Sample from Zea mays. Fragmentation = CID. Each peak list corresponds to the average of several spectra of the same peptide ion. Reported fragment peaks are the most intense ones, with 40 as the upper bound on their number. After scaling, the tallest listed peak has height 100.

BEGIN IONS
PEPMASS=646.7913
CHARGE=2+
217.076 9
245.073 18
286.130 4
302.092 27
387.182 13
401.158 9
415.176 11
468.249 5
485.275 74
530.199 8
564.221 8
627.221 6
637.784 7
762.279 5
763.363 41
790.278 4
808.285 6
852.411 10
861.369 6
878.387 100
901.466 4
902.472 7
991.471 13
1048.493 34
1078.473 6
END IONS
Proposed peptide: DEGLDDYPVNR - 99%
Modifications: none
Molecular formula: C54H81N15O22
Monoisotopic mass: 1291.5681 Da
Matched intensity: 91%
Bond coverage: 5 of 10
Fragment ions: a2 (217.08), b2 (245.07), internal-GLD (286.13), b3 (302.09), a4 (387.18), internal-GLDD (401.16), b4 (415.18), y4-NH3 (468.25), y4 (485.28), b5 (530.20), b6-H2O (627.22), p-H2O^2+ (637.78), y6 (763.36), b7-H2O (790.28), b7 (808.29), y7-NH3 (861.37), y7 (878.39), y8 (991.47), y9 (1048.49)